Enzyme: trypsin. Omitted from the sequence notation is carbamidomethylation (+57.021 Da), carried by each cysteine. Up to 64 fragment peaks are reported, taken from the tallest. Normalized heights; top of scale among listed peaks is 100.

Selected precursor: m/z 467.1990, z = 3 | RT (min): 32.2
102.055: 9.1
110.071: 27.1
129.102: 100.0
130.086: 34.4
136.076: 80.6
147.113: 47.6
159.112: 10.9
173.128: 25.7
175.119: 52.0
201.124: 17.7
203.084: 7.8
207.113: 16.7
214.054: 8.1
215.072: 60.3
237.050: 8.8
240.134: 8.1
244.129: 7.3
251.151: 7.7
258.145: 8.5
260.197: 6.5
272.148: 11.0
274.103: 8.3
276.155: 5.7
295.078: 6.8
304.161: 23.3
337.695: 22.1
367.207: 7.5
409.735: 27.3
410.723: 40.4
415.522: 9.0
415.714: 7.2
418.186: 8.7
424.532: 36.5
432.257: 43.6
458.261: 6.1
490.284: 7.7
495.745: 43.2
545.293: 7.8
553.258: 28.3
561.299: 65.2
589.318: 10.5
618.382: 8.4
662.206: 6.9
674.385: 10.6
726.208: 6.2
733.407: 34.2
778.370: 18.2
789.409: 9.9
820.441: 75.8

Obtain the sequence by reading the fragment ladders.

At charge 3+, a precursor m/z of 467.1990 gives a neutral mass of 1398.575 Da.

Reading from the C-terminal end, the y series starts at water plus a proton (19.018):
y1 175.119: +156.101 = R
y2 304.161: +129.042 = E
y3 432.257: +128.096 = K
y4 561.299: +129.042 = E
y5 674.385: +113.086 = L/I
y6 789.409: +115.024 = D
Interval from the last y ion to the full peptide (MH+): 610.17 = an open gap

Take a proton (1.007) as the start and read the b series from the N-terminus:
b2 295.078: +294.071 = perhaps M(+15.99) + M(+15.99)
b(n) 726.208: +431.130 = an open gap

The complement of y 789.409 lies 316.10 from b 295.078: an open gap

From these steps alone: <gap 294.071><gap 316.10>DLEKER. L stands for leucine or isoleucine, which have the same mass.

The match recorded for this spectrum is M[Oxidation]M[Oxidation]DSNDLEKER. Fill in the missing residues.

294.071 = M[Oxidation]M[Oxidation] (calculated 294.071)
316.10 = DSN (calculated 316.102)
Its calculated mass is 1398.576 Da, and the precursor gives 1398.575.

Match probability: 99%
Annotated peaks: imm(E) at 102.055 | y1 at 175.119 | y4-H2O 2+ at 272.148 | b2 at 295.078 | y2 at 304.161 | y5 2+ at 337.695 | y10 3+ at 418.186 | y3 at 432.257 | y8 2+ at 495.745 | y9 2+ at 553.258 | y4 at 561.299 | b6-CH4SO at 662.206 | y5 at 674.385 | b6 at 726.208 | y6 at 789.409